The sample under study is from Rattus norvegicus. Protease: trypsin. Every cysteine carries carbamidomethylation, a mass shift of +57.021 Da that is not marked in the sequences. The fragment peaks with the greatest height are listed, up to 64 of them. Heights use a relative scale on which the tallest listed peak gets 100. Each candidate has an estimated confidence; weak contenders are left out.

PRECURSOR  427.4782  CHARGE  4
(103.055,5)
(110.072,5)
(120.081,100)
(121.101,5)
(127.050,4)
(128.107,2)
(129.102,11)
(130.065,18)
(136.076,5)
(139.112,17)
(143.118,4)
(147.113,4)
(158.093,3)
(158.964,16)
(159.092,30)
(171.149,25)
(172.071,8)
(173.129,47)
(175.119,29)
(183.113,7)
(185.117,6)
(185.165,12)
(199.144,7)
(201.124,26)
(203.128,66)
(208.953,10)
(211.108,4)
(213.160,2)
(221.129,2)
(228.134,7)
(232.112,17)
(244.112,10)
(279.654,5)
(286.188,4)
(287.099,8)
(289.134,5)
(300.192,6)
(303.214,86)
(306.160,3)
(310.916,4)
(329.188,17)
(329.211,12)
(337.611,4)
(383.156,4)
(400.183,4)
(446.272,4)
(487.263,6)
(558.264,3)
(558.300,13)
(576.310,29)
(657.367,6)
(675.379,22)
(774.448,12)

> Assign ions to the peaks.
{"y1 +R": 175.119, "y2 +K": 303.214, "y5 +ASD": 576.310, "y6 +V": 675.379, "y7 +V": 774.448, "b2 +LN": 228.134, "b4 +GD": 400.183, "y1-NH3": 158.093, "y2-NH3": 286.188, "y4-H2O": 487.263, "y5-H2O": 558.300, "y5-H2O++": 279.654, "y6-H2O": 657.367, "y6-H2O++": 329.188, "b2-NH3": 211.108, "b4-NH3": 383.156, "internal VV-CO": 171.149, "internal NG": 172.071, "internal SI-CO": 173.129, "internal SI-H2O": 183.113, "internal IV-CO": 185.165, "internal VV": 199.144, "internal SI": 201.124, "internal IV": 213.160, "internal NGD": 287.099, "internal SIV": 300.192, "immonium F": 120.081, "immonium W": 159.092}

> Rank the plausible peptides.
  LNGDWFSIVVASDKR | 85%
  another sequence or form | 15%